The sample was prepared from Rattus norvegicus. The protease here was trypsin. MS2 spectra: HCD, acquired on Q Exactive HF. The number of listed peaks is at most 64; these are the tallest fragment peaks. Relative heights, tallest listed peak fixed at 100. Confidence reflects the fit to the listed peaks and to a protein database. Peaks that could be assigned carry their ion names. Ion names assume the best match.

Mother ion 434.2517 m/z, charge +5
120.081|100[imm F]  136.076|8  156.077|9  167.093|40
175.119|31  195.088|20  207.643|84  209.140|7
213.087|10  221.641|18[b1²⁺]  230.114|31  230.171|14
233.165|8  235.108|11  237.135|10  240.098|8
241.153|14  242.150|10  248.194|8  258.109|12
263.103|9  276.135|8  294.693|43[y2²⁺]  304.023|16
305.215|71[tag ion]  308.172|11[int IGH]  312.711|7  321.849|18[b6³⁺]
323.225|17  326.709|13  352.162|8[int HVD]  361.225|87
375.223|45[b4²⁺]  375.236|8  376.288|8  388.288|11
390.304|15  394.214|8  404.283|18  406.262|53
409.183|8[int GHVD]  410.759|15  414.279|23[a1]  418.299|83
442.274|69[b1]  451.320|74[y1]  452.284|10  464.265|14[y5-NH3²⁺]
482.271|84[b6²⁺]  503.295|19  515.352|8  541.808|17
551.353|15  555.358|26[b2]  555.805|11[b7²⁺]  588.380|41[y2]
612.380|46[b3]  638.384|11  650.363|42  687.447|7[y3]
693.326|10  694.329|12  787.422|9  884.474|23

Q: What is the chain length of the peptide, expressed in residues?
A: 13 amino acid residues.

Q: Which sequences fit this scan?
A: [TMTpro]-HIGHVDFLQEVHK[TMTpro]
Posterior probability: 0.99
Runners-up: none close